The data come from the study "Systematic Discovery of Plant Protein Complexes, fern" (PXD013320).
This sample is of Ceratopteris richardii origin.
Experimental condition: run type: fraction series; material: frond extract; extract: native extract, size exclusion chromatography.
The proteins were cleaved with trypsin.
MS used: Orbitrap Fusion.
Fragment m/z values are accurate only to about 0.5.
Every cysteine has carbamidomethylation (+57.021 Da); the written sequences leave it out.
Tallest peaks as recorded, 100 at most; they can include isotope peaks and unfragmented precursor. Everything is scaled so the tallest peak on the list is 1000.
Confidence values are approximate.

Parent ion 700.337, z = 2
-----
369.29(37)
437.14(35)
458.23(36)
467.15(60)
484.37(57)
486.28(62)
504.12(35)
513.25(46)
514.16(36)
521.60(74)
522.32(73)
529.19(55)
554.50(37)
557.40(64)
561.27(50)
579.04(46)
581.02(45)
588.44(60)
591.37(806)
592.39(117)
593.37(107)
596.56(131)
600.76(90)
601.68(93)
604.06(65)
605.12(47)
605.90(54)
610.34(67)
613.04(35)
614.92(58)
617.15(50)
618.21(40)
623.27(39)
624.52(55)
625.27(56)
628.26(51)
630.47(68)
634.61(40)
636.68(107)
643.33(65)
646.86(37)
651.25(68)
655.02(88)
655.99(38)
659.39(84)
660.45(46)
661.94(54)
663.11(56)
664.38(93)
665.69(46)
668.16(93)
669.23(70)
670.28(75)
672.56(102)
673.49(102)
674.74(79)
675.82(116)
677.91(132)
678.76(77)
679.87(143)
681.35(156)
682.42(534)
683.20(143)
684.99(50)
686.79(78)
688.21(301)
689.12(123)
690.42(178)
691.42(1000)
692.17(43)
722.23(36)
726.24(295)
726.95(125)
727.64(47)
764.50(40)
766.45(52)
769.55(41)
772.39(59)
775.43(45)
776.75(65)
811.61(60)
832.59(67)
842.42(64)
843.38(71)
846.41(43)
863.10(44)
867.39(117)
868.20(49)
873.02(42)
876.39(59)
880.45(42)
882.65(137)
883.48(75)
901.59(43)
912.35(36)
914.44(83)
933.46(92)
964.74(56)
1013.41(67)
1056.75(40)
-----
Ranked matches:
#1 AFPAVAAM(+15.99)ASYER: 99%
Modifications: oxidation on M8; Matched intensity: 28%; Cleavages seen: 8 of 12; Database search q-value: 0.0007; Taxon: Ceratopteris richardii; Precursor neutral mass: 1398.659 Da; Residues the ladder does not order: A1-F2, P3-A4, Y11-R13
Fragment assignments: p-H2O++ (691.42), y11++ (591.37), b10+ (933.46), y8+ (914.44), y7+ (843.38), y9+ (1013.41), b7-H2O+ (610.34), b6+ (557.40), b5+ (486.28), y3+ (467.15), y6+ (772.39), y5+ (625.27), b7+ (628.26), b8+ (775.43), b9+ (846.41), b4-H2O+ (369.29)